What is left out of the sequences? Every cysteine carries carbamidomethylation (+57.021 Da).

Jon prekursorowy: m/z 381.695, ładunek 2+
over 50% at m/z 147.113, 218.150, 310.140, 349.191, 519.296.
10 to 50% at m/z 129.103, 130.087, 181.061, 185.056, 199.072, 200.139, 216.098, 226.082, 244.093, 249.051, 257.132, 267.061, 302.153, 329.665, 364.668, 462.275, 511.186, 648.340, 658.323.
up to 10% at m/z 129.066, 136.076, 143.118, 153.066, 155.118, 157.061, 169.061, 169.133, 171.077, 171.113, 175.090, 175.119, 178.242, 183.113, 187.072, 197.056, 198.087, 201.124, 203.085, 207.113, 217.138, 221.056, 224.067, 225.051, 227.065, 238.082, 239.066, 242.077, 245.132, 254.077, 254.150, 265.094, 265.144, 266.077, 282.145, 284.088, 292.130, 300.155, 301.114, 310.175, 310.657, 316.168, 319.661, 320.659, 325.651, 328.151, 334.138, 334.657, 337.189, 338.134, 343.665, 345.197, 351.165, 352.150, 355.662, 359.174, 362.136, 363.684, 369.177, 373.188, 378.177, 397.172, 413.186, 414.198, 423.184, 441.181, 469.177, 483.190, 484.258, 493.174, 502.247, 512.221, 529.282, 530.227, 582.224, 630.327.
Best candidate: NEGLMAK - 99%
Calculated mass: 761.3742 Da; Explained intensity: 57%; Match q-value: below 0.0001; Source protein: NADPH-dependent FMN reductase (Moth_0374, Q2RLI1); Residues: 172-178; Species: Moorella thermoacetica
Labelled peaks:
ion	m/z
y(2)	218.15
y(3)	349.19
y(1)	147.11
y(5)	519.30
y(1)-H2O	129.10
a(2)	216.10
y(1)-NH3	130.09
GLM internal	302.15
y(4)	462.28
b(2)-H2O	226.08
b(2)	244.09
y(2)-H2O	200.14
y(6)	648.34
EGL internal	300.16
y(6)-H2O	630.33
GLMA internal	373.19
GL-CO internal	143.12
EGL-H2O internal	282.15
b(3)	301.11
MA internal	203.09
b(2)-NH3	227.07
MA-CO internal	175.09
y(2)-NH3	201.12
GL internal	171.11
b(3)-NH3	284.09
LM internal	245.13
LM-CO internal	217.14
EG internal	187.07
b(4)	414.20
b(4)-NH3	397.17
LMA internal	316.17
EG-H2O internal	169.06

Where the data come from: The biological source of the sample is Moorella thermoacetica ATCC 39073. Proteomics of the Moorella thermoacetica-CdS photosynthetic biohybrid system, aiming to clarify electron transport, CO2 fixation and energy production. Recorded for this sample: strain: ATCC 39073. Protease for the digest: trypsin. The mass spectrometer used was Orbitrap Fusion Lumos, with HCD as the fragmentation method.